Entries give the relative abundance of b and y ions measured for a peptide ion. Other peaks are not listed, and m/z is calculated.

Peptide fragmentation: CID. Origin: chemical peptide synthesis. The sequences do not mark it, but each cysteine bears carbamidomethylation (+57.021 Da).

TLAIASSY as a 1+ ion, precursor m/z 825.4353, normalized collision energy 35
269.113[42] "y2"
286.176[225] "b3"
356.145[70] "y3"
399.260[295] "b4"
427.182[141] "y4"
470.297[703] "b5"
540.266[506] "y5"
557.329[520] "b6"
611.304[366] "y6"
644.361[999] "b7"

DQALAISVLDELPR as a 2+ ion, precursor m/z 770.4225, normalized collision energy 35
244.093[70] "b2"
272.172[420] "y2"
315.130[110] "b3"
385.256[310] "y3"
428.214[120] "b4"
499.251[230] "b5"
514.298[130] "y4"
521.301[10] "y9++"
556.819[30] "y10++"
612.335[470] "b6"
613.361[130] "y11++"
629.325[669] "y5"
648.880[80] "y12++"
699.367[160] "b7"
712.909[30] "y13++"
742.409[999] "y6"
798.436[110] "b8"
841.478[200] "y7"
911.520[320] "b9"
928.510[679] "y8"
1026.547[60] "b10"
1041.594[380] "y9"
1112.631[290] "y10"
1155.589[320] "b11"
1225.715[60] "y11"
1268.673[589] "b12"
1296.752[80] "y12"
1365.726[30] "b13"

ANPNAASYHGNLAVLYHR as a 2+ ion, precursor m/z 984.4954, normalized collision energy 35
312.178[20] "y2"
468.220[20] "b5"
475.241[80] "y3"
539.257[10] "b6"
588.325[160] "y4"
590.323[10] "y10++"
626.289[10] "b7"
687.394[90] "y5"
715.370[30] "y12++"
750.889[20] "y13++"
758.431[110] "y6"
786.408[60] "y14++"
789.353[30] "b8"
843.429[20] "y15++"
871.515[50] "y7"
891.955[999] "y16++"
926.411[130] "b9"
948.977[30] "y17++"
1042.579[310] "y9"
1097.476[30] "b11"
1179.638[330] "y10"
1210.560[60] "b12"
1281.597[70] "b13"
1342.702[130] "y11"
1380.666[120] "b14"
1429.734[180] "y12"
1493.750[90] "b15"
1500.771[100] "y13"
1571.808[30] "y14"
1656.813[50] "b16"
1685.851[10] "y15"
1793.872[50] "b17"

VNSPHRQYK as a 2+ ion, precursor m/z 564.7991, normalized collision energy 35
214.119[290] "b2"
301.151[230] "b3"
310.176[130] "y2"
346.185[30] "b6++"
366.201[190] "y5++"
398.203[50] "b4"
410.215[370] "b7++"
414.727[669] "y6++"
438.235[70] "y3"
458.243[999] "y7++"
491.746[420] "b8++"
515.265[639] "y8++"
535.262[290] "b5"
594.336[380] "y4"
691.363[380] "b6"
731.395[120] "y5"
819.422[230] "b7"
828.448[699] "y6"
915.480[370] "y7"
982.485[430] "b8"

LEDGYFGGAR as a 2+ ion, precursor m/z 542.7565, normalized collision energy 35
175.119[60] "y1"
243.134[250] "b2"
303.178[20] "y3"
335.669[20] "y6++"
358.161[420] "b3"
360.199[200] "y4"
364.180[40] "y7++"
415.182[40] "b4"
421.693[20] "y8++"
486.215[659] "y9++"
507.267[400] "y5"
578.246[120] "b5"
670.331[100] "y6"
725.314[80] "b6"
727.352[969] "y7"
839.357[10] "b8"
842.379[999] "y8"
910.394[80] "b9"
971.422[70] "y9"

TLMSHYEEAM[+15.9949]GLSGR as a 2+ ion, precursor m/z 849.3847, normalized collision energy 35
319.172[200] "y3"
346.180[40] "b3"
354.179[40] "y7++"
432.257[40] "y4"
433.212[40] "b4"
483.221[80] "y9++"
489.278[240] "y5"
564.753[80] "y10++"
570.270[200] "b5"
605.249[40] "b10++"
633.283[599] "y11++"
636.313[160] "y6"
676.799[480] "y12++"
707.350[320] "y7"
733.334[440] "b6"
742.319[759] "y13++"
762.329[120] "b14++"
798.861[40] "y14++"
836.393[320] "y8"
862.376[160] "b7"
965.436[719] "y9"
991.419[240] "b8"
1062.456[200] "b9"
1128.499[999] "y10"
1209.491[200] "b10"
1265.558[240] "y11"
1266.513[80] "b11"
1352.590[240] "y12"
1379.597[200] "b12"
1466.629[80] "b13"
1483.630[80] "y13"

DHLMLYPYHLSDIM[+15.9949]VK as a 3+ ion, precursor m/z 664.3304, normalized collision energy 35
246.181[20] "y2"
253.093[320] "b2"
253.654[40] "y4++"
366.177[310] "b3"
435.713[20] "b7++"
479.755[130] "y8++"
497.218[110] "b4"
506.301[170] "y4"
561.287[30] "y9++"
585.774[270] "b9++"
610.302[370] "b5"
621.328[40] "y5"
642.316[280] "b10++"
685.832[30] "b11++"
691.345[380] "y11++"
708.360[270] "y6"
743.345[120] "b12++"
747.887[350] "y12++"
773.365[160] "b6"
799.887[30] "b13++"
813.407[929] "y13++"
821.444[250] "y7"
870.418[999] "b7"
873.405[70] "b14++"
922.939[30] "b15++"
958.503[90] "y8"
1033.481[100] "b8"
1121.566[30] "y9"
1218.619[70] "y10"

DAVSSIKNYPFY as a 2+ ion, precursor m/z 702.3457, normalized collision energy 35
286.140[70] "b3"
329.150[50] "y2"
373.172[30] "b4"
426.202[639] "y3"
460.204[30] "b5"
489.748[30] "b9++"
538.275[320] "b10++"
559.779[40] "y9++"
573.288[80] "b6"
589.266[140] "y4"
609.314[150] "y10++"
611.809[519] "b11++"
815.426[80] "b8"
831.404[380] "y6"
944.488[160] "y7"
978.489[999] "b9"
1031.520[120] "y8"
1075.542[20] "b10"
1118.552[330] "y9"
1222.610[100] "b11"

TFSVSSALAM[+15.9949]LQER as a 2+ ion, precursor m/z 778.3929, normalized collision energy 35
249.123[50] "b2"
304.162[170] "y2"
336.155[10] "b3"
432.220[320] "y3"
435.224[30] "b4"
474.253[10] "y8++"
517.769[10] "y9++"
522.256[40] "b5"
545.304[480] "y4"
561.285[40] "y10++"
609.288[30] "b6"
610.819[140] "y11++"
654.335[140] "y12++"
680.325[90] "b7"
692.340[579] "y5"
727.869[10] "y13++"
763.377[999] "y6"
793.409[50] "b8"
864.446[80] "b9"
876.461[589] "y7"
947.498[240] "y8"
1011.482[170] "b10"
1034.530[290] "y9"
1121.562[490] "y10"
1124.566[220] "b11"
1220.630[60] "y11"
1252.624[260] "b12"
1307.662[120] "y12"
1381.667[120] "b13"